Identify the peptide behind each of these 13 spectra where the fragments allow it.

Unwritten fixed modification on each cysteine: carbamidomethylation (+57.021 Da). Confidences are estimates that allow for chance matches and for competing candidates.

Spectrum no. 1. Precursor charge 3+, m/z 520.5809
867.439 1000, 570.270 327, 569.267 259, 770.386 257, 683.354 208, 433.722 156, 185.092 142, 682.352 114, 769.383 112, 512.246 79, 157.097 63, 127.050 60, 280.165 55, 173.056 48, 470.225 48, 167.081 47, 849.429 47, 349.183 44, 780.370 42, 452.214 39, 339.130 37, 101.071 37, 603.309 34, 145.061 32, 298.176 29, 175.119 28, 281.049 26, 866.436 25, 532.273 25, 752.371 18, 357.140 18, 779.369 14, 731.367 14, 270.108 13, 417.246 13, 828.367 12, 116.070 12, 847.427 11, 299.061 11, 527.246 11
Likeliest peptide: M(ox)QHSLSQQADLER at M+1
Assignment confidence: medium, 75%
Other candidates: none found
Fragment annotation:
867.439 1000 = none, 570.270 327 = none, 569.267 259 = none, 770.386 257 = none, 683.354 208 = none, 433.722 156 = none, 185.092 142 = none, 682.352 114 = none, 769.383 112 = none, 512.246 79 = none, 157.097 63 = none, 127.050 60 = none, 280.165 55 = none, 173.056 48 = none, 470.225 48 = none, 167.081 47 = none, 849.429 47 = none, 349.183 44 = none, 780.370 42 = none, 452.214 39 = none, 339.130 37 = none, 101.071 37 = imm. Q, 603.309 34 = y(5), 145.061 32 = none, 298.176 29 = none, 175.119 28 = y(1), 281.049 26 = none, 866.436 25 = none, 532.273 25 = y(4), 752.371 18 = none, 357.140 18 = none, 779.369 14 = none, 731.367 14 = y(6), 270.108 13 = none, 417.246 13 = y(3), 828.367 12 = b(7), 116.070 12 = none, 847.427 11 = none, 299.061 11 = none, 527.246 11 = none

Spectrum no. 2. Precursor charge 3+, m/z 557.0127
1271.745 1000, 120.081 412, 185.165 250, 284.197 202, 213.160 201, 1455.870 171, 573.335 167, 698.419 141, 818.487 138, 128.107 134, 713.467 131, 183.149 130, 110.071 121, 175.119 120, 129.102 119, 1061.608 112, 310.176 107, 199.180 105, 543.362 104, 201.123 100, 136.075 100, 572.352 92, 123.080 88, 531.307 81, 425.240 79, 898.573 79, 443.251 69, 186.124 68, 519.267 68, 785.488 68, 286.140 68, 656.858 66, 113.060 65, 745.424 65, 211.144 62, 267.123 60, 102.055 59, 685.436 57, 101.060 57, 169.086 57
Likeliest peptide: LVALPLDKFQIALAR at M+1
Assignment confidence: high, 99%
Other candidates: none found
Modifications: none
Fragment annotation:
1271.745 1000 = y(11), 120.081 412 = imm. F, 185.165 250 = a(2), 284.197 202 = b(3), 213.160 201 = b(2), 1455.870 171 = y(13), 573.335 167 = none, 698.419 141 = none, 818.487 138 = y(7), 128.107 134 = none, 713.467 131 = none, 183.149 130 = int(LP-CO), 110.071 121 = none, 175.119 120 = y(1), 129.102 119 = none, 1061.608 112 = y(9), 310.176 107 = none, 199.180 105 = none, 543.362 104 = y(5), 201.123 100 = none, 136.075 100 = none, 572.352 92 = none, 123.080 88 = none, 531.307 81 = y(9)²⁺, 425.240 79 = none, 898.573 79 = none, 443.251 69 = none, 186.124 68 = none, 519.267 68 = none, 785.488 68 = none, 286.140 68 = none, 656.858 66 = none, 113.060 65 = none, 745.424 65 = none, 211.144 62 = int(LP), 267.123 60 = none, 102.055 59 = none, 685.436 57 = none, 101.060 57 = none, 169.086 57 = none

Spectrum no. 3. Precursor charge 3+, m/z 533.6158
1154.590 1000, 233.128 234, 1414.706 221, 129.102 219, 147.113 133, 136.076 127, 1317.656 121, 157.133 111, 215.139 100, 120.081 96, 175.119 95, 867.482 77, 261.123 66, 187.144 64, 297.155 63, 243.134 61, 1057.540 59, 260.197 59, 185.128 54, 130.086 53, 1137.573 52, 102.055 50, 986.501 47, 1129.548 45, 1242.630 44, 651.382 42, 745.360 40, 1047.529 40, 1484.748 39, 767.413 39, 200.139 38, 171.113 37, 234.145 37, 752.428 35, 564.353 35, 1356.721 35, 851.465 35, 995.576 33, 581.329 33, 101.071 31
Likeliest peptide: LELLSEDKTGHDLK at M+1
Assignment confidence: fairly high, 85%
Other candidates: none found
Modifications: none
Fragment annotation:
1154.590 1000 = none, 233.128 234 = none, 1414.706 221 = none, 129.102 219 = y(1)-H2O, 147.113 133 = y(1), 136.076 127 = none, 1317.656 121 = none, 157.133 111 = none, 215.139 100 = a(2), 120.081 96 = none, 175.119 95 = none, 867.482 77 = none, 261.123 66 = none, 187.144 64 = none, 297.155 63 = none, 243.134 61 = b(2), 1057.540 59 = none, 260.197 59 = y(2), 185.128 54 = none, 130.086 53 = y(1)-NH3, 1137.573 52 = none, 102.055 50 = imm. E, 986.501 47 = none, 1129.548 45 = y(10), 1242.630 44 = y(11), 651.382 42 = none, 745.360 40 = none, 1047.529 40 = none, 1484.748 39 = y(13), 767.413 39 = none, 200.139 38 = none, 171.113 37 = none, 234.145 37 = none, 752.428 35 = none, 564.353 35 = none, 1356.721 35 = none, 851.465 35 = none, 995.576 33 = none, 581.329 33 = none, 101.071 31 = none

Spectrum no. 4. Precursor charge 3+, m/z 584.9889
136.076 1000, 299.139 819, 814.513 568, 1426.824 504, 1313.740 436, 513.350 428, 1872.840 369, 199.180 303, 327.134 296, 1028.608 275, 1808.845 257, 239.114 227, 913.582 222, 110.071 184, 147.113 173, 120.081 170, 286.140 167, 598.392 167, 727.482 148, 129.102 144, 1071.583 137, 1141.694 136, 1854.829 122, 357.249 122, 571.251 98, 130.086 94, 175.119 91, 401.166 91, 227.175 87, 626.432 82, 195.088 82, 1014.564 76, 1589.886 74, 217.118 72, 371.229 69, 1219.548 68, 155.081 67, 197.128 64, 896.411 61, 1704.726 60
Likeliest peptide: none found

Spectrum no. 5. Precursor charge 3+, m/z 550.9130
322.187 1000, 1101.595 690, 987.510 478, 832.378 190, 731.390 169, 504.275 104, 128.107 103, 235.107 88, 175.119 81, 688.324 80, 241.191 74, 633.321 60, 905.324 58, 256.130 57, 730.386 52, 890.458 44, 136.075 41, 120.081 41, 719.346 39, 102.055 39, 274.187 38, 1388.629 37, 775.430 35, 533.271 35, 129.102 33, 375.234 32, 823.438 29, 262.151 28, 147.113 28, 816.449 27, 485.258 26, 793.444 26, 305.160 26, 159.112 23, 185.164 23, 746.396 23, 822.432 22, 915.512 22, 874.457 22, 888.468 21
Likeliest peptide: DFDSHTSDLEEISR
Assignment confidence: fairly high, 90%
Other candidates: none found
Modifications: none
Fragment annotation:
322.187 1000 = none, 1101.595 690 = none, 987.510 478 = none, 832.378 190 = none, 731.390 169 = none, 504.275 104 = y(4), 128.107 103 = none, 235.107 88 = a(2), 175.119 81 = y(1), 688.324 80 = none, 241.191 74 = none, 633.321 60 = y(5), 905.324 58 = b(8), 256.130 57 = none, 730.386 52 = none, 890.458 44 = none, 136.075 41 = none, 120.081 41 = imm. F, 719.346 39 = none, 102.055 39 = imm. E, 274.187 38 = none, 1388.629 37 = y(12), 775.430 35 = none, 533.271 35 = none, 129.102 33 = none, 375.234 32 = y(3), 823.438 29 = none, 262.151 28 = y(2), 147.113 28 = none, 816.449 27 = none, 485.258 26 = none, 793.444 26 = none, 305.160 26 = none, 159.112 23 = none, 185.164 23 = none, 746.396 23 = y(6), 822.432 22 = none, 915.512 22 = none, 874.457 22 = none, 888.468 21 = none

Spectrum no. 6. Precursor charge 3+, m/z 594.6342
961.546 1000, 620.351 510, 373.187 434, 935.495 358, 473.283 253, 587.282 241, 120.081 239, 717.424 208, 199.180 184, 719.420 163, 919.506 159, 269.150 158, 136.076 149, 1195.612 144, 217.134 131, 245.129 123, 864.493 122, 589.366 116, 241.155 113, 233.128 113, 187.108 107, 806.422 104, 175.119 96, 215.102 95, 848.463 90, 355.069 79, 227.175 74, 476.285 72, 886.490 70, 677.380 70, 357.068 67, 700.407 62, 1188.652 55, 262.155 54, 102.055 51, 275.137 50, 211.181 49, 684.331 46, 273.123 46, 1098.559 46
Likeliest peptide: (+26)-STPFQPYSEVFGLQR
Assignment confidence: fairly high, 85%
Other candidates: none found
Modifications: an acetaldehyde adduct on the N-terminus
Fragment annotation:
961.546 1000 = none, 620.351 510 = y(5), 373.187 434 = int(PFQ), 935.495 358 = y(8), 473.283 253 = y(4), 587.282 241 = b(5), 120.081 239 = imm. F, 717.424 208 = none, 199.180 184 = none, 719.420 163 = y(6), 919.506 159 = none, 269.150 158 = none, 136.076 149 = imm. Y, 1195.612 144 = y(10), 217.134 131 = int(PF-CO), 245.129 123 = int(PF), 864.493 122 = none, 589.366 116 = none, 241.155 113 = none, 233.128 113 = none, 187.108 107 = a(2), 806.422 104 = none, 175.119 96 = y(1), 215.102 95 = b(2), 848.463 90 = y(7), 355.069 79 = none, 227.175 74 = none, 476.285 72 = none, 886.490 70 = none, 677.380 70 = none, 357.068 67 = none, 700.407 62 = none, 1188.652 55 = none, 262.155 54 = none, 102.055 51 = imm. E, 275.137 50 = none, 211.181 49 = none, 684.331 46 = b(6), 273.123 46 = none, 1098.559 46 = y(9)

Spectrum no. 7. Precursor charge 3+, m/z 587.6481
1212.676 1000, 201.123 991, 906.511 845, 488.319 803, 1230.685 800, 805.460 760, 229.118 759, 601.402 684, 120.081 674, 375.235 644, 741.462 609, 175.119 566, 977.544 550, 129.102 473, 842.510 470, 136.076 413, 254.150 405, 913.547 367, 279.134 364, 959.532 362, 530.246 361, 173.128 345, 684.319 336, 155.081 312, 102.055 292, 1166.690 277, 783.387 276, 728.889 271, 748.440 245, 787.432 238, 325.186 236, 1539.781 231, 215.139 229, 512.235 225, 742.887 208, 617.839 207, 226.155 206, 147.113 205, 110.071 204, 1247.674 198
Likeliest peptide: VEETAPGVATGM(ox)ILSLR at M+1
Assignment confidence: high, 99%
Other candidates: none found
Modifications: oxidation on M12
Fragment annotation:
1212.676 1000 = y(12)-H2O, 201.123 991 = a(2), 906.511 845 = y(8), 488.319 803 = y(4), 1230.685 800 = y(12), 805.460 760 = y(7), 229.118 759 = b(2), 601.402 684 = y(5), 120.081 674 = none, 375.235 644 = y(3), 741.462 609 = y(7)-CH4SO, 175.119 566 = y(1), 977.544 550 = y(9), 129.102 473 = none, 842.510 470 = y(8)-CH4SO, 136.076 413 = none, 254.150 405 = int(PGV), 913.547 367 = y(9)-CH4SO, 279.134 364 = none, 959.532 362 = y(9)-H2O, 530.246 361 = b(5), 173.128 345 = none, 684.319 336 = b(7), 155.081 312 = int(PG), 102.055 292 = imm. E, 1166.690 277 = y(12)-CH4SO, 783.387 276 = b(8), 728.889 271 = none, 748.440 245 = y(6), 787.432 238 = none, 325.186 236 = int(APGV), 1539.781 231 = none, 215.139 229 = none, 512.235 225 = b(5)-H2O, 742.887 208 = none, 617.839 207 = none, 226.155 206 = none, 147.113 205 = none, 110.071 204 = none, 1247.674 198 = none

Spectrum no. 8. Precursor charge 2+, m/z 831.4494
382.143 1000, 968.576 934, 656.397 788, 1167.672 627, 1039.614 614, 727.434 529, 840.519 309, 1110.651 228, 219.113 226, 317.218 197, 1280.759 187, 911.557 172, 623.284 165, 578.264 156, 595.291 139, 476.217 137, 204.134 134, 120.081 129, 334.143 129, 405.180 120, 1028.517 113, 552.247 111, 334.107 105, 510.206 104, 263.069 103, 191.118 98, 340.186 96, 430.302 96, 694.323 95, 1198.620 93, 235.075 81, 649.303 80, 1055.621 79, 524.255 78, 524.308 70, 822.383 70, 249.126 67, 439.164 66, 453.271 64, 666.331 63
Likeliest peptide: FAM(diox)LGAAGAIAPEILGK
Assignment confidence: fairly high, 90%
Other candidates: none found
Modifications: dioxidation on M3
Fragment annotation:
382.143 1000 = b(3), 968.576 934 = y(10), 656.397 788 = y(6), 1167.672 627 = y(13), 1039.614 614 = y(11), 727.434 529 = y(7), 840.519 309 = y(8), 1110.651 228 = y(12), 219.113 226 = b(2), 317.218 197 = y(3), 1280.759 187 = y(14), 911.557 172 = y(9), 623.284 165 = b(6), 578.264 156 = none, 595.291 139 = a(6), 476.217 137 = none, 204.134 134 = y(2), 120.081 129 = imm. F, 334.143 129 = int(M(diox)LG), 405.180 120 = int(AM(diox)LG), 1028.517 113 = none, 552.247 111 = b(5), 334.107 105 = none, 510.206 104 = none, 263.069 103 = none, 191.118 98 = a(2), 340.186 96 = int(PEI), 430.302 96 = y(4), 694.323 95 = b(7), 1198.620 93 = none, 235.075 81 = int(AM(diox)), 649.303 80 = none, 1055.621 79 = none, 524.255 78 = a(5), 524.308 70 = none, 822.383 70 = b(9), 249.126 67 = none, 439.164 66 = none, 453.271 64 = int(PEIL), 666.331 63 = a(7)

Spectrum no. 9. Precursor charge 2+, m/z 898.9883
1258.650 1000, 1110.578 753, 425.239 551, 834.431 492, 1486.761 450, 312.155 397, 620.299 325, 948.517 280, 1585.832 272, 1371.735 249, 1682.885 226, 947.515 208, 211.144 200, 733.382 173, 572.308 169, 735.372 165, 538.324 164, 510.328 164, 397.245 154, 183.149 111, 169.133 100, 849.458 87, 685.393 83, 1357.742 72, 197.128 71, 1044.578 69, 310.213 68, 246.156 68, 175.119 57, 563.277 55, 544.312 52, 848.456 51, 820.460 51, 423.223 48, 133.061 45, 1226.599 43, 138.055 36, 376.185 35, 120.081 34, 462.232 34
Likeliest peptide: IPVDIFYLTLGTSEAR at M+2
Assignment confidence: high, 99%
Other candidates: none found
Modifications: none
Fragment annotation:
1258.650 1000 = none, 1110.578 753 = y(10), 425.239 551 = b(4), 834.431 492 = y(8), 1486.761 450 = none, 312.155 397 = int(PVD), 620.299 325 = y(6), 948.517 280 = y(9) 13C, 1585.832 272 = none, 1371.735 249 = none, 1682.885 226 = none, 947.515 208 = y(9), 211.144 200 = b(2), 733.382 173 = y(7), 572.308 169 = int(PVDIF), 735.372 165 = int(PVDIFY), 538.324 164 = b(5), 510.328 164 = a(5), 397.245 154 = a(4), 183.149 111 = a(2), 169.133 100 = int(PV-CO), 849.458 87 = b(7) 13C, 685.393 83 = b(6), 1357.742 72 = none, 197.128 71 = int(PV), 1044.578 69 = b(9)-H2O, 310.213 68 = b(3), 246.156 68 = y(2), 175.119 57 = y(1), 563.277 55 = y(5), 544.312 52 = none, 848.456 51 = b(7), 820.460 51 = a(7), 423.223 48 = none, 133.061 45 = none, 1226.599 43 = none, 138.055 36 = none, 376.185 35 = int(DIF), 120.081 34 = imm. F, 462.232 34 = y(4)

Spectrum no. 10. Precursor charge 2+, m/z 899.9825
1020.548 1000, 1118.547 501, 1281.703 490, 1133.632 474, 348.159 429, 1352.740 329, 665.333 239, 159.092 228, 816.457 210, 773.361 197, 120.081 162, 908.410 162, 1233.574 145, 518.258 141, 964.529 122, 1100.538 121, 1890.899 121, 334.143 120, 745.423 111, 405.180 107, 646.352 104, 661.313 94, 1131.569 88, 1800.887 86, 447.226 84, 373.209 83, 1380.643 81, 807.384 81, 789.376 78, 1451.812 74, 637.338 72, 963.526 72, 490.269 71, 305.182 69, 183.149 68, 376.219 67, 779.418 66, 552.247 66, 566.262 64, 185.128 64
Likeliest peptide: VQVEDGN(deam)VLVVKAEGGGK
Assignment confidence: very low, 35%
Other candidates: VQ(deam)VEDGNVLVVKAEGGGK [very low, 25%]; ADFLAKLASSSGNAKYR [very low, 5%]
Fragment annotation (top candidate):
1020.548 1000 = none, 1118.547 501 = none, 1281.703 490 = b(12), 1133.632 474 = none, 348.159 429 = none, 1352.740 329 = b(13), 665.333 239 = none, 159.092 228 = none, 816.457 210 = none, 773.361 197 = none, 120.081 162 = none, 908.410 162 = none, 1233.574 145 = none, 518.258 141 = y(6), 964.529 122 = none, 1100.538 121 = none, 1890.899 121 = none, 334.143 120 = none, 745.423 111 = y(8), 405.180 107 = none, 646.352 104 = y(7), 661.313 94 = none, 1131.569 88 = none, 1800.887 86 = none, 447.226 84 = y(5), 373.209 83 = none, 1380.643 81 = none, 807.384 81 = none, 789.376 78 = none, 1451.812 74 = none, 637.338 72 = none, 963.526 72 = none, 490.269 71 = none, 305.182 69 = none, 183.149 68 = none, 376.219 67 = none, 779.418 66 = none, 552.247 66 = none, 566.262 64 = none, 185.128 64 = none

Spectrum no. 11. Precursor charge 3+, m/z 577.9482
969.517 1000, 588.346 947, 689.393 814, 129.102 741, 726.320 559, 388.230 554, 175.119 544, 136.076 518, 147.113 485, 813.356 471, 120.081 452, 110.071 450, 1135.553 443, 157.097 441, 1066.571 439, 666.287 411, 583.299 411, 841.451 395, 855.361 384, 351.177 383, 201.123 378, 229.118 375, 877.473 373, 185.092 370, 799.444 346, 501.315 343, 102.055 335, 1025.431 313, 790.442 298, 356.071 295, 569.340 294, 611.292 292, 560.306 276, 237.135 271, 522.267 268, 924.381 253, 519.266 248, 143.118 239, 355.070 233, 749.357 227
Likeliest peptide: NVHPYDESTTSLVNR
Assignment confidence: medium, 75%
Other candidates: none found
Fragment annotation:
969.517 1000 = none, 588.346 947 = y(5), 689.393 814 = y(6), 129.102 741 = none, 726.320 559 = b(6), 388.230 554 = y(3), 175.119 544 = y(1), 136.076 518 = imm. Y, 147.113 485 = none, 813.356 471 = none, 120.081 452 = none, 110.071 450 = imm. H, 1135.553 443 = none, 157.097 441 = none, 1066.571 439 = none, 666.287 411 = none, 583.299 411 = a(5), 841.451 395 = none, 855.361 384 = b(7), 351.177 383 = b(3), 201.123 378 = int(SL), 229.118 375 = none, 877.473 373 = y(8), 185.092 370 = none, 799.444 346 = none, 501.315 343 = y(4), 102.055 335 = imm. E, 1025.431 313 = b(9)-H2O, 790.442 298 = y(7), 356.071 295 = none, 569.340 294 = none, 611.292 292 = b(5), 560.306 276 = none, 237.135 271 = int(VH), 522.267 268 = none, 924.381 253 = b(8)-H2O, 519.266 248 = none, 143.118 239 = none, 355.070 233 = none, 749.357 227 = none

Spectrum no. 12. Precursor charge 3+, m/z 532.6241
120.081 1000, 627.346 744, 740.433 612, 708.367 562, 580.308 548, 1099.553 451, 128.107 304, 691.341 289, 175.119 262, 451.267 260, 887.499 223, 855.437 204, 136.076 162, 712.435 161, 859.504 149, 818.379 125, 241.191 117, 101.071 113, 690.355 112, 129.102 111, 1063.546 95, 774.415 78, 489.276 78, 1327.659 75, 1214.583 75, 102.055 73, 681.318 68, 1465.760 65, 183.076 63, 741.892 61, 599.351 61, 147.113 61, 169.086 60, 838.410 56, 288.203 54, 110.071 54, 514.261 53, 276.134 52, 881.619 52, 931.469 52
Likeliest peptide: IDRLEIFQEYIR at M+1
Assignment confidence: high, 99%
Other candidates: none found
Modifications: none
Fragment annotation:
120.081 1000 = imm. F, 627.346 744 = b(5), 740.433 612 = b(6), 708.367 562 = y(5), 580.308 548 = y(4), 1099.553 451 = none, 128.107 304 = none, 691.341 289 = y(5)-NH3, 175.119 262 = y(1), 451.267 260 = y(3), 887.499 223 = b(7), 855.437 204 = y(6), 136.076 162 = imm. Y, 712.435 161 = a(6), 859.504 149 = a(7), 818.379 125 = none, 241.191 117 = none, 101.071 113 = imm. Q, 690.355 112 = y(5)-H2O, 129.102 111 = none, 1063.546 95 = none, 774.415 78 = none, 489.276 78 = none, 1327.659 75 = none, 1214.583 75 = none, 102.055 73 = imm. E, 681.318 68 = none, 1465.760 65 = none, 183.076 63 = none, 741.892 61 = none, 599.351 61 = a(5), 147.113 61 = none, 169.086 60 = none, 838.410 56 = y(6)-NH3, 288.203 54 = y(2), 110.071 54 = none, 514.261 53 = int(DRLE), 276.134 52 = int(FQ), 881.619 52 = none, 931.469 52 = none

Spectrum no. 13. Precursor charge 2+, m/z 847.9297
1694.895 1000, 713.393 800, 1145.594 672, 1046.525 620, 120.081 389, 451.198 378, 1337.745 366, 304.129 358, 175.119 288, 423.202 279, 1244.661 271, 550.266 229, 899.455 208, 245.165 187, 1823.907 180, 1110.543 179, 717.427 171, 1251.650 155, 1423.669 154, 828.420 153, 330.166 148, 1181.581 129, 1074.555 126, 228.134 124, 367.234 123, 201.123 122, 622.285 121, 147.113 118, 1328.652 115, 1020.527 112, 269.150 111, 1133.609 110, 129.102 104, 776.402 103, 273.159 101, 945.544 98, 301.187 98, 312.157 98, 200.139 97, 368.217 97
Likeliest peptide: (ac)-GFGFVVFADPNVLDR
Assignment confidence: fairly high, 85%
Other candidates: none found
Modifications: acetylation on the N-terminus
Fragment annotation:
1694.895 1000 = none, 713.393 800 = y(6), 1145.594 672 = y(10), 1046.525 620 = y(9), 120.081 389 = imm. F, 451.198 378 = b(4), 1337.745 366 = none, 304.129 358 = b(3), 175.119 288 = y(1), 423.202 279 = a(4), 1244.661 271 = y(11), 550.266 229 = b(5), 899.455 208 = y(8), 245.165 187 = none, 1823.907 180 = none, 1110.543 179 = none, 717.427 171 = none, 1251.650 155 = none, 1423.669 154 = none, 828.420 153 = y(7), 330.166 148 = none, 1181.581 129 = none, 1074.555 126 = none, 228.134 124 = none, 367.234 123 = none, 201.123 122 = none, 622.285 121 = none, 147.113 118 = none, 1328.652 115 = none, 1020.527 112 = none, 269.150 111 = none, 1133.609 110 = none, 129.102 104 = none, 776.402 103 = none, 273.159 101 = none, 945.544 98 = none, 301.187 98 = none, 312.157 98 = none, 200.139 97 = none, 368.217 97 = none

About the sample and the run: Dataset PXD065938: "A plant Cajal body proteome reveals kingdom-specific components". Derived from Nicotiana benthamiana. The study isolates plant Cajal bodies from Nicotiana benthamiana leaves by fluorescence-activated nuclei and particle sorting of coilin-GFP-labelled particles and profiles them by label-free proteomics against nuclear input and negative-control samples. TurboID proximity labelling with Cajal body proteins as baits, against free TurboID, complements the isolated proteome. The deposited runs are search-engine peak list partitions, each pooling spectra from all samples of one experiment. Cleavage enzyme: trypsin. Fragment peaks have been charge-reduced to 1+ wherever their charge could be determined.